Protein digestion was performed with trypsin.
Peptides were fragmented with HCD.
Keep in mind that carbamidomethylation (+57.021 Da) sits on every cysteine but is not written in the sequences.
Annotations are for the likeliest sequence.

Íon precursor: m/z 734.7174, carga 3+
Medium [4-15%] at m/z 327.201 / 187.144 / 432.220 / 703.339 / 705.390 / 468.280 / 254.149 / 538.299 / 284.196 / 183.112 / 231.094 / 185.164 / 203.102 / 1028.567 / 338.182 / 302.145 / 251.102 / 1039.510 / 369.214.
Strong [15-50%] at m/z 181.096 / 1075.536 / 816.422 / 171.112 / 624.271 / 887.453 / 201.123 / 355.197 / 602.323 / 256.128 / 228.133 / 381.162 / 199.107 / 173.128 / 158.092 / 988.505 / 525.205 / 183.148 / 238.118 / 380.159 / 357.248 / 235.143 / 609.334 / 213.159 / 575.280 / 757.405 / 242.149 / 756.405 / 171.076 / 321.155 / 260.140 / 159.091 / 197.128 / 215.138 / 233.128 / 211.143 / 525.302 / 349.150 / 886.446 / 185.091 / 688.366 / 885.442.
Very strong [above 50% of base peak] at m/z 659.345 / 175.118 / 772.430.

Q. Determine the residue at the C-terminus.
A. R (arginine).

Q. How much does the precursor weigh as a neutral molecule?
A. 2201.130 Da = 3 × (m/z − 1.00728).

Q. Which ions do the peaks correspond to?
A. {"y1-NH3+": 158.09, "y1+": 175.12, "a2+": 183.15, "b2+": 211.14, "int. AVG": 228.13, "int. PSA-H2O": 238.12, "int. PSA": 256.13, "int. GYQ": 349.15, "int. PSAV": 355.20, "b4+": 369.21, "y3+": 432.22, "b5+": 468.28, "b6+": 525.30, "int. PSAVGY": 575.28, "y5+": 602.32, "y6+": 659.35, "b7+": 688.37, "y7+": 772.43, "b8+": 816.42, "y8+": 887.45, "y9+": 988.51, "y10+": 1075.54}

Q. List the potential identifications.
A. IPSAVGYQPTLSTDLGGLQER (almost certain, 99%)
Further peaks fit a co-eluting peptide: SENHGVPYSLTEEFATVYR [z=3] - y2+ 338.18, b5+ 525.21, y4+ 538.30, y5+ 609.33, b6+ 624.27, y6+ 756.41, y7+ 885.44